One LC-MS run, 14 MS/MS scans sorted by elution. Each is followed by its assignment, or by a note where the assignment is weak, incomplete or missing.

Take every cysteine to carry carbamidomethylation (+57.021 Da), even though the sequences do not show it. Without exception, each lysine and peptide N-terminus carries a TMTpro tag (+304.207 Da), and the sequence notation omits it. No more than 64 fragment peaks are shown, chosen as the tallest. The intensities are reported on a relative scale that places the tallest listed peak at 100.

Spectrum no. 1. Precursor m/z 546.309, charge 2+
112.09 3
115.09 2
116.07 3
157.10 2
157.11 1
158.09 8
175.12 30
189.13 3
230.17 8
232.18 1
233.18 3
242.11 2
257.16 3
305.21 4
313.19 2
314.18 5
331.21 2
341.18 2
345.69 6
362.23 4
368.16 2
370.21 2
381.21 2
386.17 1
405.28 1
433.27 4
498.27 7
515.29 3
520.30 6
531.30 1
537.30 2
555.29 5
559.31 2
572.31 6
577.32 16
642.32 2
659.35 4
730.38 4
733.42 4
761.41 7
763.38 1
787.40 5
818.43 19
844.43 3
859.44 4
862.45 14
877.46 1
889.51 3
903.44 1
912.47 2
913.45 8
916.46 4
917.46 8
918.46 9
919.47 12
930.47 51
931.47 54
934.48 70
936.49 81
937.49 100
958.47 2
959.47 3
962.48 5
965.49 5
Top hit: GASGP[Oxidation]AGVR - 75%
Identified fragments: 175.12: y1 +R, 331.21: y3 +GV, 515.29: y5 +P[Oxidation]A, 572.31: y6 +G, 659.35: y7 +S, 730.38: y8 +A, 362.23: b1 +G, 433.27: b2 +A, 520.30: b3 +S, 577.32: b4 +G, 761.41: b6 +P[Oxidation]A, 818.43: b7 +G, 157.11: y1-H2O, 158.09: y1-NH3, 257.16: y2-NH3, 314.18: y3-NH3, 498.27: y5-NH3, 555.29: y6-NH3, 642.32: y7-NH3, 559.31: b4-H2O, 405.28: a2, 733.42: a6, 537.30: precursor-H2O 2+, 242.11: internal GP[Oxidation]A, 341.18: internal P[Oxidation]AGV, 112.09: immonium R-NH3, 305.21: tag ion

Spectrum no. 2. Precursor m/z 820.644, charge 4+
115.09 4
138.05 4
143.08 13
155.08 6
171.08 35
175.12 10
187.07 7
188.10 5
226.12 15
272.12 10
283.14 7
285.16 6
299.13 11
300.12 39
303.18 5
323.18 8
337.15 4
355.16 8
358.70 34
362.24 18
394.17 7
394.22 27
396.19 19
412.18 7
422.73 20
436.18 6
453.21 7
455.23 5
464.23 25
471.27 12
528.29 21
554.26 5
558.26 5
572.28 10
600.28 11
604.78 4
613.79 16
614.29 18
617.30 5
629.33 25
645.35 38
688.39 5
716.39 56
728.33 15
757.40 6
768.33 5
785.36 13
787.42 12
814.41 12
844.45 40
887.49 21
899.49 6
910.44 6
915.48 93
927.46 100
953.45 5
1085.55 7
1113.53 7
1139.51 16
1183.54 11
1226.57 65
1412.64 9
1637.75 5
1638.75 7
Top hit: GP[Oxidation]P[Oxidation]GAAGAP[Oxidation]GPQGFQGPAGEP[Oxidation]GEP[Oxidation]GQTGPAGAR - 75%
Identified fragments: 175.12: y1 +R, 303.18: y3 +GA, 471.27: y5 +PA, 528.29: y6 +G, 629.33: y7 +T, 757.40: y8 +Q, 814.41: y9 +G, 927.46: y10 +P[Oxidation], 464.23: y10 2+, 1113.53: y12 +GE, 1226.57: y13 +P[Oxidation], 613.79: y13 2+, 1412.64: y15 +GE, 1637.75: y18 +GPA, 362.24: b1 +G, 645.35: b4 +P[Oxidation]P[Oxidation]G, 716.39: b5 +A, 787.42: b6 +A, 844.45: b7 +G, 915.48: b8 +A, 1085.55: b10 +P[Oxidation]G, 910.44: y10-NH3, 455.23: y10-H2O 2+, 604.78: y13-H2O 2+, 688.39: a5, 887.49: a8, 115.09: internal AA-CO, 143.08: internal AA, 155.08: internal GP, 171.08: internal P[Oxidation]G, 187.07: internal GE, 226.12: internal PQ, 283.14: internal GPQ, 299.13: internal P[Oxidation]GQ, 300.12: internal GEP[Oxidation], 355.16: internal P[Oxidation]P[Oxidation]GA, 396.19: internal P[Oxidation]GPQ, 453.21: internal P[Oxidation]GPQG, 554.26: internal P[Oxidation]GQTGP, 558.26: internal PQGFQ, 600.28: internal P[Oxidation]GPQGF, 614.29: y13 2+ isotope, 1638.75: y18 isotope

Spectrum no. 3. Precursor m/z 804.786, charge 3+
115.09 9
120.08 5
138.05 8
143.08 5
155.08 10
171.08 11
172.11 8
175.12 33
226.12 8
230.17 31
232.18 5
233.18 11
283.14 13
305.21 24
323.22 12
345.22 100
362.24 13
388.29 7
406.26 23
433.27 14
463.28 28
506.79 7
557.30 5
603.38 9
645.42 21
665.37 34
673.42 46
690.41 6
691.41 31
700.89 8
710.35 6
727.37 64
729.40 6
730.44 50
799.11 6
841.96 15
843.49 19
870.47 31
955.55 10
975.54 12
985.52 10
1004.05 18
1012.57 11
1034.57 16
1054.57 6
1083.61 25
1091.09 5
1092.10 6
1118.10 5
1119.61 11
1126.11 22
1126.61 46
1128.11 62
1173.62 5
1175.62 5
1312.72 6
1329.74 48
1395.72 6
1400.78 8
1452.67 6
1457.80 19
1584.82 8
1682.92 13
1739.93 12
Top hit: TGPIGPQGAP[Oxidation]GKP[Oxidation]GPDGLR - 75%
Identified fragments: 175.12: y1 +R, 345.22: y3 +GL, 557.30: y5 +PD, 727.37: y7 +P[Oxidation]G, 1329.74: y10 +P[Oxidation]GK, 665.37: y10 2+, 1400.78: y11 +A, 700.89: y11 2+, 1457.80: y12 +G, 729.40: y12 2+, 1682.92: y14 +PQ, 841.96: y14 2+, 1739.93: y15 +G, 870.47: y15 2+, 975.54: y17 2+ +PI, 1004.05: y18 2+ +G, 406.26: b1 +T, 463.28: b2 +G, 673.42: b4 +PI, 730.44: b5 +G, 955.55: b7 +PQ, 1012.57: b8 +G, 1083.61: b9 +A, 843.49: b12 2+ +P[Oxidation]GK, 1034.57: b16 2+, 710.35: y7-NH3, 1312.72: y10-NH3, 1054.57: b17-NH3 2+, 645.42: a4, 799.11: precursor-NH3 3+, 143.08: internal P[Oxidation]G-CO, 155.08: internal GP, 171.08: internal P[Oxidation]G, 226.12: internal PQ, 283.14: internal GPQ, 603.38: internal P[Oxidation]GK, 305.21: tag ion

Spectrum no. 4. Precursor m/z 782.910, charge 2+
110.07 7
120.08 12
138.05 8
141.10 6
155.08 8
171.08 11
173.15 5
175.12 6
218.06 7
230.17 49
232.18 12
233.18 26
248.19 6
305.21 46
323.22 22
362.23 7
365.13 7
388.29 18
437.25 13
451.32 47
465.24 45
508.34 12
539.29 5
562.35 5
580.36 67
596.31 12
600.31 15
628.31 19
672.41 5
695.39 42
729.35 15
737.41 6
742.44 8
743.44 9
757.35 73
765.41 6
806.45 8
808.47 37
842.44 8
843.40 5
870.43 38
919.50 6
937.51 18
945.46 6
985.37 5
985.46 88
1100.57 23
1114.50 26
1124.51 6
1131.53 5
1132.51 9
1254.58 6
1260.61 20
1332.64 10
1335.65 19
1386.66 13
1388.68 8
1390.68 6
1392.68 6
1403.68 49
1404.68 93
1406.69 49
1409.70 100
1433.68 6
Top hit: CYELDEK - 99%
Mods: only the fixed ones; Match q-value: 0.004; Protein match: Vitronectin (VTN, P04004); Residues: 180-186; Protein's organism: Homo sapiens
Identified fragments: 451.32: y1 +K, 580.36: y2 +E, 695.39: y3 +D, 808.47: y4 +L, 937.51: y5 +E, 1100.57: y6 +Y, 465.24: b1 +C, 628.31: b2 +Y, 757.35: b3 +E, 870.43: b4 +L, 985.46: b5 +D, 1114.50: b6 +E, 562.35: y2-H2O, 919.50: y5-H2O, 437.25: a1, 600.31: a2, 729.35: a3, 842.44: a4, 305.21: tag ion

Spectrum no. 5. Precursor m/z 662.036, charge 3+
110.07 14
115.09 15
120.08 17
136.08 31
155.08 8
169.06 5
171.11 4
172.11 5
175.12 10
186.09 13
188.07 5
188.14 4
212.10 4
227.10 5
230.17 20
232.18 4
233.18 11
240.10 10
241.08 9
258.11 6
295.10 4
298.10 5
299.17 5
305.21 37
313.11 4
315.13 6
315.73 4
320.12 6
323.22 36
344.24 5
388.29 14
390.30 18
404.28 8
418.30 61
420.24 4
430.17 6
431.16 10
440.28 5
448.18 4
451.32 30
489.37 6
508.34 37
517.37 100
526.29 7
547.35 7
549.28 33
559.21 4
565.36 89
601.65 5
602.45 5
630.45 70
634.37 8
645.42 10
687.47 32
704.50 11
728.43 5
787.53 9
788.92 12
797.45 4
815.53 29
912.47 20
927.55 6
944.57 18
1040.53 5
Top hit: IVLGQEQDS[Dehydrated]YGGK - 80%; alternatively IVLGQEQD[Dehydrated]SYGGK - 10%
Protein match: Serum amyloid P-component (APCS, P02743); Residues: 150-162; Protein's organism: Homo sapiens
Identified fragments, taking the likeliest candidate: 451.32: y1 +K, 508.34: y2 +G, 565.36: y3 +G, 728.43: y4 +Y, 797.45: y5 +S[Dehydrated], 912.47: y6 +D, 1040.53: y7 +Q, 418.30: b1 +I, 517.37: b2 +V, 630.45: b3 +L, 687.47: b4 +G, 815.53: b5 +Q, 944.57: b6 +E, 547.35: y3-H2O, 927.55: b6-NH3, 390.30: a1, 489.37: a2, 602.45: a3, 787.53: a5, 171.11: internal LG, 186.09: internal GQ, 240.10: internal QE-H2O, 258.11: internal QE, 295.10: internal QDS[Dehydrated]-H2O, 299.17: internal LGQ, 313.11: internal QDS[Dehydrated], 315.13: internal GQE, 136.08: immonium Y, 305.21: tag ion

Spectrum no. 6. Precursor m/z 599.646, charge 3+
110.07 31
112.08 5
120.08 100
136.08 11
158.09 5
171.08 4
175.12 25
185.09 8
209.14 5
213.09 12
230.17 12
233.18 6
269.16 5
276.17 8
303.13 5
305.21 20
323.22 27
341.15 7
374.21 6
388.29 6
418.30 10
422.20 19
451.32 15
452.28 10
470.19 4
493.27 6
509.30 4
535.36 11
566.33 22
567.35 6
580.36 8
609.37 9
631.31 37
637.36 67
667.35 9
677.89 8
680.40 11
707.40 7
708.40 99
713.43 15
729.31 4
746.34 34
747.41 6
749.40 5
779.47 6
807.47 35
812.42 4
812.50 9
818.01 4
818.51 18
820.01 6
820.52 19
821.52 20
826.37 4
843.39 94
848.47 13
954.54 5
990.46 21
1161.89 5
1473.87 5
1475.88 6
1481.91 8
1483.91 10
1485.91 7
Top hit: FGGAAVFPN[Deamidated]QEQAR - 95%
Mods: deamidation on N9; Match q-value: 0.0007; Protein match: Thymidine phosphorylase (TYMP, P19971); Residues: 236-249; Protein's organism: Homo sapiens
Identified fragments: 175.12: y1 +R, 374.21: y3 +QA, 631.31: y5 +QE, 746.34: y6 +N[Deamidated], 843.39: y7 +P, 422.20: y7 2+, 990.46: y8 +F, 452.28: b1 +F, 509.30: b2 +G, 566.33: b3 +G, 637.36: b4 +A, 708.40: b5 +A, 807.47: b6 +V, 954.54: b7 +F, 158.09: y1-NH3, 729.31: y6-NH3, 826.37: y7-NH3, 609.37: a4, 680.40: a5, 779.47: a6, 185.09: internal PN[Deamidated]-CO, 213.09: internal PN[Deamidated], 341.15: internal PN[Deamidated]Q, 470.19: internal PN[Deamidated]QE, 120.08: immonium F, 305.21: tag ion

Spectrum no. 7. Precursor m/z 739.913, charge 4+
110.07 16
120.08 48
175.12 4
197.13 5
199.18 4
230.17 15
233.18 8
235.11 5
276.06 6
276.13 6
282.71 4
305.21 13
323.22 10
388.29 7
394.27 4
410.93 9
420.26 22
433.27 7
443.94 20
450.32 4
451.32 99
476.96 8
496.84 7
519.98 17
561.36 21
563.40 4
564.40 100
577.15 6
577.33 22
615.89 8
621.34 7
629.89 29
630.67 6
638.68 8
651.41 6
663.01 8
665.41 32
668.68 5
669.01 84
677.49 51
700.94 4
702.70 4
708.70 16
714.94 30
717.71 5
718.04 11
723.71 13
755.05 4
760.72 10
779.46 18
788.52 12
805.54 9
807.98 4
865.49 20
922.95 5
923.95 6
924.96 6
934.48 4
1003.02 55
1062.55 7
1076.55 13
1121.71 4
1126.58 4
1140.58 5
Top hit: QLKE[Methyl]HAVEGDCDFQLLK - 80%
Identified fragments: 451.32: y1 +K, 564.40: y2 +L, 282.71: y2 2+, 677.49: y3 +L, 805.54: y4 +Q, 433.27: b1 +Q, 1121.71: b4 +LKE[Methyl], 561.36: b4 2+, 629.89: b5 2+ +H, 420.26: b5 3+, 665.41: b6 2+ +A, 443.94: b6 3+, 714.94: b7 2+ +V, 476.96: b7 3+, 779.46: b8 2+ +E, 519.98: b8 3+, 807.98: b9 2+ +G, 865.49: b10 2+ +D, 577.33: b10 3+, 630.67: b11 3+ +C, 1003.02: b12 2+ +D, 669.01: b12 3+, 1076.55: b13 2+ +F, 718.04: b13 3+, 1140.58: b14 2+ +Q, 760.72: b14 3+, 788.52: y4-NH3, 276.06: internal DC, 276.13: internal FQ, 110.07: immonium H, 120.08: immonium F, 305.21: tag ion

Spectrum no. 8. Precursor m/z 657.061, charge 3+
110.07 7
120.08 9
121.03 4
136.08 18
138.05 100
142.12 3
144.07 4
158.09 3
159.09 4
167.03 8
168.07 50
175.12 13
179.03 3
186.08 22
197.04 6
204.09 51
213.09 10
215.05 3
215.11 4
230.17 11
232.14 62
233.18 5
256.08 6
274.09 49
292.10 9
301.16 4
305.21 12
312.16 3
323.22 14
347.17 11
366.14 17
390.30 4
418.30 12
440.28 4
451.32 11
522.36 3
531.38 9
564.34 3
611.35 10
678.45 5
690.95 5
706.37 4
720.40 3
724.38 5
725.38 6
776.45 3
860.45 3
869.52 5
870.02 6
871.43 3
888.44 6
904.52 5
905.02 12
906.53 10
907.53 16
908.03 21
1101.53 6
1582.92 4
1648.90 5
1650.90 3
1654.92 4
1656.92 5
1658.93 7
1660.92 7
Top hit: LIFAGKQLE[Methyl]DGR - 55%
Identified fragments: 175.12: y1 +R, 232.14: y2 +G, 347.17: y3 +D, 776.45: y11 2+, 418.30: b1 +L, 531.38: b2 +I, 678.45: b3 +F, 869.52: b10 2+, 158.09: y1-NH3, 215.11: y2-NH3, 390.30: a1, 120.08: immonium F, 305.21: tag ion, 870.02: b10 2+ isotope

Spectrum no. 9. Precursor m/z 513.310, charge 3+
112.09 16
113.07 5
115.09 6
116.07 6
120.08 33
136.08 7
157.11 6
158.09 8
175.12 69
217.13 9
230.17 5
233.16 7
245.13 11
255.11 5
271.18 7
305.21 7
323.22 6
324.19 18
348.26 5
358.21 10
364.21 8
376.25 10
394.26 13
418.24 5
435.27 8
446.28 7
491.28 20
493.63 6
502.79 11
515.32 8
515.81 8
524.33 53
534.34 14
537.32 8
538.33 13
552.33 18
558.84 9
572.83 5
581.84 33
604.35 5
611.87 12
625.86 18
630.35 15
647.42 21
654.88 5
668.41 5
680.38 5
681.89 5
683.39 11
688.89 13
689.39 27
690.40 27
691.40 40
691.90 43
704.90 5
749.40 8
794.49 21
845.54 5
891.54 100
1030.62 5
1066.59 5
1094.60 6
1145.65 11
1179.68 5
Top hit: AN[Deamidated]RPFLVFIR - 99%
Mods: deamidation on N2; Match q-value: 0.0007; Protein match: Antithrombin-III (SERPINC1, P01008); Residues: 436-445; Protein's organism: Homo sapiens
Identified fragments: 175.12: y1 +R, 435.27: y3 +FI, 534.34: y4 +V, 647.42: y5 +L, 794.49: y6 +F, 891.54: y7 +P, 446.28: y7 2+, 524.33: y8 2+ +R, 581.84: y9 2+ +N[Deamidated], 376.25: b1 +A, 491.28: b2 +N[Deamidated], 324.19: b3 2+ +R, 502.79: b6 2+ +PFL, 552.33: b7 2+ +V, 625.86: b8 2+ +F, 157.11: y1-H2O, 158.09: y1-NH3, 271.18: y2-NH3, 418.24: y3-NH3, 1030.62: y8-NH3, 515.81: y8-NH3 2+, 1145.65: y9-NH3, 630.35: b3-NH3, 364.21: b4-NH3 2+, 348.26: a1, 217.13: internal PF-CO, 245.13: internal PF, 358.21: internal PFL, 604.35: internal PFLVF, 112.09: immonium R-NH3, 120.08: immonium F, 305.21: tag ion

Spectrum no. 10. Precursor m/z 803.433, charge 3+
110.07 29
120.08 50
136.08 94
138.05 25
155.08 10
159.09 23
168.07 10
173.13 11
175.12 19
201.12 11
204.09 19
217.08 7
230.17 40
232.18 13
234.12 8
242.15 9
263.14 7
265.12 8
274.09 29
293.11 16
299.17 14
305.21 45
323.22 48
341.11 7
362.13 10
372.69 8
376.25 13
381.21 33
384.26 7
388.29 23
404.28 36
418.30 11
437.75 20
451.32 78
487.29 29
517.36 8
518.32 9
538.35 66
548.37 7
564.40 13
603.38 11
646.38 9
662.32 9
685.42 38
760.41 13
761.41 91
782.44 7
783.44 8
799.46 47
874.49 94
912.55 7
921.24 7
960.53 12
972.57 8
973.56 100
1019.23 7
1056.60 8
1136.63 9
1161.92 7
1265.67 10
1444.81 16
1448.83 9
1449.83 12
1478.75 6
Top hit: VNQN[Deamidated]LVYESGSLNFSK - 95%
Mods: deamidation on N4; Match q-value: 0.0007; Protein match: Apolipoprotein B-100 (APOB, P04114); Residues: 2970-2985; Protein's organism: Homo sapiens
Identified fragments: 451.32: y1 +K, 538.35: y2 +S, 685.42: y3 +F, 799.46: y4 +N, 912.55: y5 +L, 1056.60: y7 +GS, 404.28: b1 +V, 518.32: b2 +N, 646.38: b3 +Q, 761.41: b4 +N[Deamidated], 874.49: b5 +L, 973.56: b6 +V, 1136.63: b7 +Y, 1265.67: b8 +E, 782.44: y4-NH3, 1478.75: b11-H2O, 173.13: internal SL-CO, 201.12: internal SL, 217.08: internal ES, 263.14: internal VY, 265.12: internal YE-CO, 293.11: internal YE, 120.08: immonium F, 136.08: immonium Y, 305.21: tag ion

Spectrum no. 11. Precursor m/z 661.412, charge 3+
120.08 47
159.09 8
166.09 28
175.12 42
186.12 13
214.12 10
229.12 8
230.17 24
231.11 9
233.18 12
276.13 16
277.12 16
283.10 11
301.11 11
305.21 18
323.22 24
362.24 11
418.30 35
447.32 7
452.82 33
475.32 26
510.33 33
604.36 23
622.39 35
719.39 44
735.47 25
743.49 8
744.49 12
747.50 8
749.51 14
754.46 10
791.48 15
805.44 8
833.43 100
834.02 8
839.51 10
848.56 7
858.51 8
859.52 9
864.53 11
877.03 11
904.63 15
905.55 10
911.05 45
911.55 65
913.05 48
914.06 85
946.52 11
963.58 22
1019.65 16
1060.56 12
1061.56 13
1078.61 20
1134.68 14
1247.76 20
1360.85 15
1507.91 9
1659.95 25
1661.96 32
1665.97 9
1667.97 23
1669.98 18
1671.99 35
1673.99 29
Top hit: unidentified

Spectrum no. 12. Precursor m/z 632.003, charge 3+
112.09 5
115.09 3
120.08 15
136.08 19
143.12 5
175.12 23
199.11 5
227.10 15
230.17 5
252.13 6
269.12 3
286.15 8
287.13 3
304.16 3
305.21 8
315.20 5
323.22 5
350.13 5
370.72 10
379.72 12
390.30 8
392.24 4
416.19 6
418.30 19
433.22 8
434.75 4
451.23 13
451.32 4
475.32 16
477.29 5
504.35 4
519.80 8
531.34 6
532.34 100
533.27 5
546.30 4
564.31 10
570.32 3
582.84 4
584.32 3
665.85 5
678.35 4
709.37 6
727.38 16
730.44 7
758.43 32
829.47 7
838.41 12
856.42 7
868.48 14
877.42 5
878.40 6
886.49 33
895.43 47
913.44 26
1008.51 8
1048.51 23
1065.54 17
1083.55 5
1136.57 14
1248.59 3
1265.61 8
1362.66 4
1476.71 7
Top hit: unknown

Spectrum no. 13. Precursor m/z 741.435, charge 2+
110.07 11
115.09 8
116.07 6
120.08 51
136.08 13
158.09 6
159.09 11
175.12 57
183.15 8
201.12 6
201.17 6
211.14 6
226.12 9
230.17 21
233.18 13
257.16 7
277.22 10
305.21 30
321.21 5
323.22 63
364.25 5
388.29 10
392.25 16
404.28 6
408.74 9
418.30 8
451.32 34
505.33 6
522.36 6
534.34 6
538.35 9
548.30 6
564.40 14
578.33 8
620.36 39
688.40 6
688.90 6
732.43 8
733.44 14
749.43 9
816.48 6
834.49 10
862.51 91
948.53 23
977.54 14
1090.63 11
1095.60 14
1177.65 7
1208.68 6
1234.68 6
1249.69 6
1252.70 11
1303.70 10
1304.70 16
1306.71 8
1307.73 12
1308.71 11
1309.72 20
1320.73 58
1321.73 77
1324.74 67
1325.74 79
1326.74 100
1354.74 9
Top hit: SIDLTNFLVR - 99%
Mods: only the fixed ones; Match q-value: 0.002; Protein match: Fibronectin (FN1, P02751); Residues: 1383-1392; Protein's organism: Homo sapiens
Identified fragments: 175.12: y1 +R, 534.34: y4 +FLV, 749.43: y6 +TN, 862.51: y7 +L, 977.54: y8 +D, 1090.63: y9 +I, 392.25: b1 +S, 505.33: b2 +I, 620.36: b3 +D, 733.44: b4 +L, 834.49: b5 +T, 948.53: b6 +N, 1095.60: b7 +F, 1208.68: b8 +L, 158.09: y1-NH3, 257.16: y2-NH3, 816.48: b5-H2O, 364.25: a1, 732.43: precursor-H2O 2+, 120.08: immonium F, 305.21: tag ion

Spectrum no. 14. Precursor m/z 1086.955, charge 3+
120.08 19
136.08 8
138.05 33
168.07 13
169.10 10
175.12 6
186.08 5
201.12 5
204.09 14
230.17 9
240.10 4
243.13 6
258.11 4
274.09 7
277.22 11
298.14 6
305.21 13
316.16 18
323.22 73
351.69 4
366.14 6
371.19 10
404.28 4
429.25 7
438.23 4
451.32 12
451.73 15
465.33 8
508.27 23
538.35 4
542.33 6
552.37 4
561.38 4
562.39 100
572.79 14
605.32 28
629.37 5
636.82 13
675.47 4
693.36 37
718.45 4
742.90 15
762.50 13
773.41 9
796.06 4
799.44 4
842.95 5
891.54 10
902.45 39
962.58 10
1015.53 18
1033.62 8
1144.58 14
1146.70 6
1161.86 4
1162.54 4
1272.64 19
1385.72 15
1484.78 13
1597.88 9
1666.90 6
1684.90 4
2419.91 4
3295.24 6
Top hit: unassigned

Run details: Species: Homo sapiens. Proteolytic enzyme: trypsin. Which instrument and fragmentation? Orbitrap Exploris 480 and HCD.